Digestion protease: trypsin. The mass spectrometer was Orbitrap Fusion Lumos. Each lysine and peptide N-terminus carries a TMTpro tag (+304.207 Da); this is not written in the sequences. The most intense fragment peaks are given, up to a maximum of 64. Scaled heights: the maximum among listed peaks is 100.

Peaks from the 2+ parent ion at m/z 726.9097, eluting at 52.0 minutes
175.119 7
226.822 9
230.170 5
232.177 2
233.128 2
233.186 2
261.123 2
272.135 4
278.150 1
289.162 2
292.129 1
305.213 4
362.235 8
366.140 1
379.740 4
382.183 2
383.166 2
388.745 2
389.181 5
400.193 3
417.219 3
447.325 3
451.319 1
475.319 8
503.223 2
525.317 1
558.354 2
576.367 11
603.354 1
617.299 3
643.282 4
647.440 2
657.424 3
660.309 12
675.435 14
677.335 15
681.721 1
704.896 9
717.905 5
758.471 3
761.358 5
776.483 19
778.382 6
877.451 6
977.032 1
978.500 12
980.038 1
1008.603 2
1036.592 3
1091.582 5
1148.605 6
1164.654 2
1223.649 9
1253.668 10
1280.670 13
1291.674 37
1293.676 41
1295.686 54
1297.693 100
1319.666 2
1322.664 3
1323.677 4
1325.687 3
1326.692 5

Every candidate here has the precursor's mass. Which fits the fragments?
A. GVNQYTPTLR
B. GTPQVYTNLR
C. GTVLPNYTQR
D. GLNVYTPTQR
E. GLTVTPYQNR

Option E.

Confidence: 99%
Interpreted peaks: 175.119 is y1; 272.135 is y2-NH3; 289.162 is y2; 305.213 is tag ion; 362.235 is b1; 389.181 is internal PYQ; 400.193 is y3-NH3; 417.219 is y3; 447.325 is a2; 475.319 is b2; 503.223 is internal PYQN; 558.354 is b3-H2O; 576.367 is b3; 647.440 is a4; 657.424 is b4-H2O; 660.309 is y5-NH3; 675.435 is b4; 677.335 is y5; 717.905 is precursor-H2O++; 758.471 is b5-H2O; 761.358 is y6-NH3; 776.483 is b5; 778.382 is y6; 877.451 is y7; 978.500 is y8; 1008.603 is a7; 1036.592 is b7; 1091.582 is y9; 1164.654 is b8